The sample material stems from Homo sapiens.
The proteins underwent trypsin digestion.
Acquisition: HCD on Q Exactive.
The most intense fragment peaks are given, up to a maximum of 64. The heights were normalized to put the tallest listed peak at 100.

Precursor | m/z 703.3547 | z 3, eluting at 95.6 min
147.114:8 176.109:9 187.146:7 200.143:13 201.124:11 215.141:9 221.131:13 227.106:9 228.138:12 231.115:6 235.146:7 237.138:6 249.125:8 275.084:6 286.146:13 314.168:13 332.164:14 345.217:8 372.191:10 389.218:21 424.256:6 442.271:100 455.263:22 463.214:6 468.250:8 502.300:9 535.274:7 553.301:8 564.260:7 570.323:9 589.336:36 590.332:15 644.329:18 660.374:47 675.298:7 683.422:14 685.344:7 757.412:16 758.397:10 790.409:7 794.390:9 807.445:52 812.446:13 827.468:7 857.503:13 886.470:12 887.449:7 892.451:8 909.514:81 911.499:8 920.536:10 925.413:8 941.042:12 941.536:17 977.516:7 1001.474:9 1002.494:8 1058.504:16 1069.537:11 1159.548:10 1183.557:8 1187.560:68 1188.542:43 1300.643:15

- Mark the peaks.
  - 442.271: y4
- 909.514: y8
- 455.263: y8^2+
- 683.422: y6
- 332.164: b3-H2O
- 812.446: y7
- 221.131: a2
- 1069.537: y9
- 570.323: y5
- 553.301: y5-NH3
- 147.114: y1
- 345.217: y3
- 468.250: int PELQ
- 1183.557: y10
- 249.125: b2
- 535.274: y9^2+
- 231.115: b2-H2O
- 424.256: y4-H2O

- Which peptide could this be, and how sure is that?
  FTTMMVTLNC(cam)PELQPPTK 99%
Another precursor seems to contribute: YVLHMIEDGEIFASINQK, charge 3, m/z 703.03; its peaks: y3 389.218, y4 502.300, y5 589.336, b5 644.329, y6 660.374, b6 757.412, y7 807.445, b9 1058.504, b11 1300.643